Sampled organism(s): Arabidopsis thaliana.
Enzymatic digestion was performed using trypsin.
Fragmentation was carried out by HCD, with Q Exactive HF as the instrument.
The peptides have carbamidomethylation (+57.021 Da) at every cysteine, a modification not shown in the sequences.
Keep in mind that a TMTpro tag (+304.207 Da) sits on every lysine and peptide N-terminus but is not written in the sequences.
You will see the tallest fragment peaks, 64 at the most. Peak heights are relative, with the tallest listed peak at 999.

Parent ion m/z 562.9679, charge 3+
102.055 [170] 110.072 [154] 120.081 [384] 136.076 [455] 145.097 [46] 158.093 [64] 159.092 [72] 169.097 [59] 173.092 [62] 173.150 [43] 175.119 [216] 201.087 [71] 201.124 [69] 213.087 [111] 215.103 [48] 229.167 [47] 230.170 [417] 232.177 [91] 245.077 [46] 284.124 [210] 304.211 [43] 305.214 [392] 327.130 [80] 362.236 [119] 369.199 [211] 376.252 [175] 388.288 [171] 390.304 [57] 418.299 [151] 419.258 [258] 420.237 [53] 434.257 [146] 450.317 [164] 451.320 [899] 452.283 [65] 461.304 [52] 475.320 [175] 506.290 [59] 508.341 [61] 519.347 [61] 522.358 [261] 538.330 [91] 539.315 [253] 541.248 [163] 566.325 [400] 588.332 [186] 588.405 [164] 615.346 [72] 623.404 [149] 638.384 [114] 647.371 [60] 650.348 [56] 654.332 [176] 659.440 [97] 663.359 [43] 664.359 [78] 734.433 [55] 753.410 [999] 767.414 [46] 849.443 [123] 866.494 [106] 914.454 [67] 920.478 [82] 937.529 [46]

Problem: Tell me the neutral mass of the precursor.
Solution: By the relation M = (m/z − 1.00728) × 3, M is 1685.882 Da.

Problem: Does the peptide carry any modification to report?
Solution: No, none to report.

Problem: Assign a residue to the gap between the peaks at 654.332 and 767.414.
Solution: Difference 113.082, in line with leucine or isoleucine (L/I) (residue mass 113.084).

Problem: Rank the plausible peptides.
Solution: NFPADAILGDGHR
Reliability: almost certain, 99%

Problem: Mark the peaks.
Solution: 110.072 imm(H) | 120.081 imm(F) | 158.093 y(1)-NH3+ | 175.119 y(1)+ | 284.124 internal PAD | 305.214 cleaved tag | 369.199 y(3)+ | 419.258 b(1)+ | 538.330 a(2)+ | 541.248 y(5)+ | 566.325 b(2)+ | 654.332 y(6)+ | 767.414 y(7)+ | 849.443 b(5)+ | 920.478 b(6)+
Likely interfering peptide: AYVDIAETAK, 3+, precursor 563.66. Ions: 451.320 y(1)+ | 522.358 y(2)+ | 539.315 b(2)+ | 623.404 y(3)+ | 638.384 b(3)+ | 753.410 b(4)+ | 866.494 b(5)+ | 937.529 b(6)+